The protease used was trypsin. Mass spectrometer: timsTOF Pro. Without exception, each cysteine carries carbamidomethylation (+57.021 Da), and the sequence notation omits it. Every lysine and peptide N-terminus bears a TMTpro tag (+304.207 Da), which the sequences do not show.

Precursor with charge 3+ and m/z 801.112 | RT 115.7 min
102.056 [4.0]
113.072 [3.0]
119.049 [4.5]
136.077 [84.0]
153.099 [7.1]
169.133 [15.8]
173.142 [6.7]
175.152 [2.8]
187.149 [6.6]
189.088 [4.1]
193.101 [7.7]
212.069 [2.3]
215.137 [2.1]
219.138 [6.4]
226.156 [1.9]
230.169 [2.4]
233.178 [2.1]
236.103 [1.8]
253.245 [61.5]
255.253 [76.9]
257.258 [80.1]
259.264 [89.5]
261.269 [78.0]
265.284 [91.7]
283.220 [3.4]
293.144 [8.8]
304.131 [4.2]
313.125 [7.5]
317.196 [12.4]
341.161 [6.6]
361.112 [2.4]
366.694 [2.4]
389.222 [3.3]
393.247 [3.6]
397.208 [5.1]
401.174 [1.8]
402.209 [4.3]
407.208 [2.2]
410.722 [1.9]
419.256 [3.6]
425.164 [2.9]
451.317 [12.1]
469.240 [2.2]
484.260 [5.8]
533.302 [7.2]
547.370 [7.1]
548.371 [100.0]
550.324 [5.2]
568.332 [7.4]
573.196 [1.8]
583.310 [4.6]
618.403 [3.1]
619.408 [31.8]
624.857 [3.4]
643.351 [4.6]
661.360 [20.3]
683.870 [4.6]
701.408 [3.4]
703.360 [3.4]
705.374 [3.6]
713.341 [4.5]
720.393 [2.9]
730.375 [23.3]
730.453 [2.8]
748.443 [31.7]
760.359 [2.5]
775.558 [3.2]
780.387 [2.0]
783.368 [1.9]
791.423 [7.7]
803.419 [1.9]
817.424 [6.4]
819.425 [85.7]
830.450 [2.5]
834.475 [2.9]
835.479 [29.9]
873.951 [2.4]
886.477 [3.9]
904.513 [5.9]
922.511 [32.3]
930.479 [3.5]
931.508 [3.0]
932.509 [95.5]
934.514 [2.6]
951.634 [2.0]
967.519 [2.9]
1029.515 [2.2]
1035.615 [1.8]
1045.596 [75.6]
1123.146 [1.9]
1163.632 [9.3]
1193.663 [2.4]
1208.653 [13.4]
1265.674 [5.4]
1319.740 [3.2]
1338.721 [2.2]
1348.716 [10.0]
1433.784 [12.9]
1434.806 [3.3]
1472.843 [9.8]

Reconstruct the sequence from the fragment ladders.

The precursor, m/z 801.112 with charge state 3+, has neutral mass 2400.314 Da.

y ions: C-terminus first, starting mass water plus a proton (19.018):
y1 451.317: +432.299 = K(+304.21)
y2 548.371: +97.054 = P
y3 619.408: +71.037 = A
y4 748.443: +129.035 = E
y5 835.479: +87.036 = S
y6 922.511: +87.032 = S
y? 1193.663: +271.152 = an unresolved gap
Between the last y ion and the whole peptide (MH+): 1207.66 = an unresolved gap

b series read N-terminus first; origin at a proton (1.007):
b1 419.256: +418.249 = N with the terminal +304.21
b2 533.302: +114.046 = N
b3 661.360: +128.058 = Q
b5 819.425: +158.065 = a gap that may be A + S, or G + T (this step gives no order)
b6 932.509: +113.084 = L/I
b7 1045.596: +113.087 = L/I
b8 1208.653: +163.057 = Y
b9 1265.674: +57.021 = G

From b 1265.674, y 922.511 and the neutral mass: 214.14 = a gap that may be L/I + T (this step gives no order)

Partial sequence: NNQ[158.065 Da]LLYG[214.14 Da]SSEAPK. Leu and Ile weigh the same, so both are written L.

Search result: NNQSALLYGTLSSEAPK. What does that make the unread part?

- SA: calculated 158.069, observed 158.065
- TL: calculated 214.132, observed 214.14
Peptide mass: 2400.315 Da (calculated).

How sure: 0.99
Peak labels: 102.056 [immonium E]; 136.077 [immonium Y]; 215.137 [internal-TL]; 401.174 [internal-NQSA]; 419.256 [b1]; 451.317 [y1]; 533.302 [b2]; 548.371 [y2]; 619.408 [y3]; 643.351 [b3-H2O]; 661.360 [b3]; 730.375 [b4-H2O]; 748.443 [y4]; 819.425 [b5]; 835.479 [y5]; 904.513 [y6-H2O]; 922.511 [y6]; 932.509 [b6]; 1045.596 [b7]; 1193.663 [y9]; 1208.653 [b8]; 1265.674 [b9]; 1338.721 [y10-H2O]; 1348.716 [b10-H2O]